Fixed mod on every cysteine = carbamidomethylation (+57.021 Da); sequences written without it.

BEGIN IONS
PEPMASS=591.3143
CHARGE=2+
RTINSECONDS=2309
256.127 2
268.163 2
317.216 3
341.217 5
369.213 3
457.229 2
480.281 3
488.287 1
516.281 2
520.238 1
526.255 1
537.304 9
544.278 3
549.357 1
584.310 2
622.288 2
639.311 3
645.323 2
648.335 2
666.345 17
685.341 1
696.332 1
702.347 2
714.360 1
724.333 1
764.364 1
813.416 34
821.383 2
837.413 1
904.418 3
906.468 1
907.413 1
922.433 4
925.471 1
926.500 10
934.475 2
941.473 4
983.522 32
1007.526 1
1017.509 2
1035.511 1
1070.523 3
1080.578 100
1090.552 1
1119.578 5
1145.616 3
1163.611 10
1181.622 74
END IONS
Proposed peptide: TPGLFEGYGIK (0.99)
Mods: none; Molecular formula: C56H84N12O16; Monoisotopic mass: 1180.6128 Da; Mass error: +1.0 ppm; Share of listed intensity explained: 86%; Cleavages seen: 10 of 10; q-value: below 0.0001; Precursor neutral mass: 1180.614 Da; Order not shown by the fragments: none
Peaks accounted for: 1080.578 -> y10+, 1181.622 -> precursor+, 813.416 -> y7+, 983.522 -> y9+, 666.345 -> y6+, 926.500 -> y8+, 537.304 -> y5+, 341.217 -> a4+, 922.433 -> b9+, 317.216 -> y3+, 369.213 -> b4+, 904.418 -> b9-H2O+, 544.278 -> PGLFE internal, 480.281 -> y4+, 256.127 -> b3+, 645.323 -> b6+, 702.347 -> b7+, 268.163 -> PGL internal, 648.335 -> y6-H2O+, 1017.509 -> b10-H2O+, 516.281 -> b5+, 488.287 -> a5+, 1007.526 -> a10+, 1035.511 -> b10+

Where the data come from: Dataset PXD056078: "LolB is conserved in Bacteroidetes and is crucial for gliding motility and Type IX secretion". The sample comes from Flavobacterium johnsoniae. Protein digestion was performed with trypsin. Which instrument? timsTOF Pro.